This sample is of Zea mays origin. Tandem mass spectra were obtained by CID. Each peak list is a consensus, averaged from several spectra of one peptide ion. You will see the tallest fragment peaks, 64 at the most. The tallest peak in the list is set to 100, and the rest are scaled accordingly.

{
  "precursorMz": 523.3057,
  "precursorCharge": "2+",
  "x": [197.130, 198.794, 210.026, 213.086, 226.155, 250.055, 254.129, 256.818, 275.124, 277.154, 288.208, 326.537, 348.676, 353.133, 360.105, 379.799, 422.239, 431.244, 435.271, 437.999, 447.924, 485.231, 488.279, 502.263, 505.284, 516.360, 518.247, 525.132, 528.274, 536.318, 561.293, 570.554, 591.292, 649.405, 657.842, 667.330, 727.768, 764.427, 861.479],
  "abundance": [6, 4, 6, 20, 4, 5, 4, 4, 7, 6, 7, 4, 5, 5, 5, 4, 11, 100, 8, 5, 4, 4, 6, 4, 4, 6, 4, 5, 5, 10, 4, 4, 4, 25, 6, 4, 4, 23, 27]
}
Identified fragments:
ion	m/z
y3 +FLR	435.271
y4 +T	536.318
y5 +L	649.405
y6 +D	764.427
y7 +P	861.479
y7++	431.244
y7-H2O++	422.239
PD internal	213.086
Putative peptide: ALPDLTFLR
Match confidence: 99%
Modifications: none
Elemental formula: C49H80N12O13
Bond coverage: 5 of 8
Residues the ladder does not order: A1-L2, F7-R9